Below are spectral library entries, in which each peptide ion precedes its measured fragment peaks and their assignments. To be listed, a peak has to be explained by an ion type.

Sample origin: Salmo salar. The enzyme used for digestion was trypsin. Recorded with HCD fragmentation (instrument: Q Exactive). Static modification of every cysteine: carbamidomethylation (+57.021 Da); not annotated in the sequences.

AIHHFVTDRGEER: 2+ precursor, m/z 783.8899
110.071 <100%> imm. H
175.119 <93%> y1
275.124 <21%> internal HH
285.133 <15%> internal HF
304.159 <94%> y2
322.187 <83%> b3
490.223 <19%> y4
606.306 <15%> b5
623.299 <35%> y10(2+)
646.326 <35%> y5
683.315 <16%> y11-NH3(2+)
774.891 <15%> precursor-H2O(2+)
775.380 <59%> precursor-NH3(2+)
921.460 <25%> b8
1263.617 <33%> b11
P(correct): 99%